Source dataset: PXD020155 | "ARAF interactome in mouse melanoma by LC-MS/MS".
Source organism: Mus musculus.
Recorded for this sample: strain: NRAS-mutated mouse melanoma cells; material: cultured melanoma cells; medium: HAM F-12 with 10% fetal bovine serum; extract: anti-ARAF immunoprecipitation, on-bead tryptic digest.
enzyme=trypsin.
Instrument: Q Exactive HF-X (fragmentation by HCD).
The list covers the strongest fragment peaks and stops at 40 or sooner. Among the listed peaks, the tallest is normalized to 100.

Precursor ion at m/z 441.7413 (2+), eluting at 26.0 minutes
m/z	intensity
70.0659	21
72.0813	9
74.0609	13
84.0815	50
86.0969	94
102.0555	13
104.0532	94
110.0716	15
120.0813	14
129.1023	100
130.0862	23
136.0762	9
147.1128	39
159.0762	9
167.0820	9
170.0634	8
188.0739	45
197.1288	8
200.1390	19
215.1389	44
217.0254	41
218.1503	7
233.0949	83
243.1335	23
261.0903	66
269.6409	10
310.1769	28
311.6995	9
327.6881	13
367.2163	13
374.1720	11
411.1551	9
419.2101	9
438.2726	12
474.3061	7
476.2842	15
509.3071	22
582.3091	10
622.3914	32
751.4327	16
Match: MELAKYK
Confidence in the match: 0.99
Modifications: none; Formula: C40H67N9O11S; Monoisotopic mass: 881.4681 Da; Cleavages seen: 6 of 6; Protein match: Filamin A-interacting protein 1-like (Filip1l, Q6P6L0)
Fragment matches: y_1 147.1128, y_2 310.1769, y_3 438.2726, y_4 509.3071, y_5 622.3914, y_5²⁺ 311.6995, y_6 751.4327, b_2 261.0903, b_3 374.1720, y_1-H2O 129.1023, y_1-NH3 130.0862, y_6-H2O²⁺ 367.2163, a_2 233.0949, internal AK 200.1390, internal EL-CO 215.1389, internal EL 243.1335, internal LAKY 476.2842, immonium K-NH3 84.0815, immonium L/I 86.0969, immonium E 102.0555, immonium M 104.0532, immonium Y 136.0762